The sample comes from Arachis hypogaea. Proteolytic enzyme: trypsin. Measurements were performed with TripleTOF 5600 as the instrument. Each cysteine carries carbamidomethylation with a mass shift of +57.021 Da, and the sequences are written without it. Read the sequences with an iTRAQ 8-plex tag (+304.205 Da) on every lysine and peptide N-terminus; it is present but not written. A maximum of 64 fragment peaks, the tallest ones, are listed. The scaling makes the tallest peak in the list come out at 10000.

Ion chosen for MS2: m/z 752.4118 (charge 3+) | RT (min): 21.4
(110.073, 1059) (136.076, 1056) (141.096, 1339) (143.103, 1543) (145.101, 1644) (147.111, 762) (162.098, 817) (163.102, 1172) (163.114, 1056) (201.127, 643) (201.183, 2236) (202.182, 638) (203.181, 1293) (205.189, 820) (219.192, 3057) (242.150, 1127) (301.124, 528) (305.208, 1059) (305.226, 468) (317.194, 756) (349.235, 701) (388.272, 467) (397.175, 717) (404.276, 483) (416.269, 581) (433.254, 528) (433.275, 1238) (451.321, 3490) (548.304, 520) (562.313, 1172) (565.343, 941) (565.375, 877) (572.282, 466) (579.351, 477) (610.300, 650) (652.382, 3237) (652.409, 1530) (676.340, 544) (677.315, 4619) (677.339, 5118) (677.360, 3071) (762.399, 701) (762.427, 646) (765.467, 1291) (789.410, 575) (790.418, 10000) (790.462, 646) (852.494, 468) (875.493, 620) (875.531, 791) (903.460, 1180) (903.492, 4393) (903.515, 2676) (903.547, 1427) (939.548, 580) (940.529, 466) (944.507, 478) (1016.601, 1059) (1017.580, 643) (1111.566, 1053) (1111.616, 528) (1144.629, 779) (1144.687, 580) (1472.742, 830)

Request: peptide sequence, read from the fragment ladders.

The precursor appears at m/z 752.4118 with charge 3+; its neutral mass is 2254.214 Da.

y series read C-terminus first; origin at water plus a proton (19.018):
y1 451.321: +432.303 = K(+304.21)
y3 652.382: +201.061 = a gap (could be N + S, in either order)
y4 765.467: +113.085 = L/I
y5 852.494: +87.027 = S
Remaining mass between the last y ion and MH+: 1402.73 = a stretch that the mass alone does not identify

Reading the b ions from the N-terminus, with a proton (1.007) as the start:
b1 433.275: +432.268 = Q with the terminal +304.21
b2 562.313: +129.038 = E
b3 677.339: +115.026 = D
b4 790.418: +113.079 = L/I
b5 903.515: +113.097 = L/I
b6 1016.601: +113.086 = L/I

Between the cleavages of b 1016.601 and y 852.494, by the precursor mass: 387.13 = a stretch that the mass alone does not identify

Combined: QEDLLL{387.13}SL{201.061}K. These steps give only the mass of each gap. Read L as L or I.

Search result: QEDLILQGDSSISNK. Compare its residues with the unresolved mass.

387.13: QGDS, 387.139 by calculation
201.061: SN, 201.075 by calculation
Its calculated mass is 2254.227 Da, and the precursor gives 2254.214.

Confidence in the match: high, 99%
What each peak is:
y1: 451.321
y3: 652.382
y4: 765.467
y5: 852.494
y6: 939.548
b1: 433.275
b2: 562.313
b3: 677.339
b4: 790.418
b5: 903.515
b6: 1016.601
b7: 1144.629
y14-NH3++: 903.460
b11-H2O: 1472.742
a4: 762.427